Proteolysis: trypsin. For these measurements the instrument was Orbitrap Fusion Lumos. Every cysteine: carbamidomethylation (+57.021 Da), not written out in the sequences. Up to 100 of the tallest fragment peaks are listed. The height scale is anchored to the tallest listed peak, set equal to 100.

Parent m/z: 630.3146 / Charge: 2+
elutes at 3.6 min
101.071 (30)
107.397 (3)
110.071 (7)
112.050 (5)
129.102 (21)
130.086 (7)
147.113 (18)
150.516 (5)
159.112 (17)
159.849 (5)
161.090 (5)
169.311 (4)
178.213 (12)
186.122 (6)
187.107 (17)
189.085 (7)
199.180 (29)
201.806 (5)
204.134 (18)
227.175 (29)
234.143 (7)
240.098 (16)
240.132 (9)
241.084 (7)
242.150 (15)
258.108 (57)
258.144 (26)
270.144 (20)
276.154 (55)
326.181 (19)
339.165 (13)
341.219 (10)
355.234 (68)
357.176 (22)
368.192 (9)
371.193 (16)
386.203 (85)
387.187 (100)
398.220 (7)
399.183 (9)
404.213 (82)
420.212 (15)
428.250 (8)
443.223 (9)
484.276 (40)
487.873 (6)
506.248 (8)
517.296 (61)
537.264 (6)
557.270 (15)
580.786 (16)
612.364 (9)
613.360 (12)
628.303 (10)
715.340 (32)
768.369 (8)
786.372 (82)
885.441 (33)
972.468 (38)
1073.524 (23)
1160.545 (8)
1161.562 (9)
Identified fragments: 147.11: y(1), 204.13: y(2), 420.21: y(4), 557.27: y(5), 628.30: y(6), 715.34: y(7), 786.37: y(8), 885.44: y(9), 443.22: y(9)++, 972.47: y(10), 1073.52: y(11), 537.26: y(11)++, 1160.55: y(12), 580.79: y(12)++, 187.11: b(2), 129.10: y(1)-H2O, 130.09: y(1)-NH3, 186.12: y(2)-H2O, 768.37: y(8)-H2O, 270.14: b(3)-H2O, 357.18: b(4)-H2O, 159.11: a(2), 240.13: internal SVA-H2O, 258.14: internal SVA, 110.07: imm(H)
Leading candidate: VSTSVASAHTDGK
ID confidence: almost certain
Modified residues: none; Molecular formula: C51H86N16O21; Mass error: -0.6 ppm; Explained intensity: 36%; Bond coverage: 11 of 12; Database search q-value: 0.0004; Neutral mass: 1258.615 Da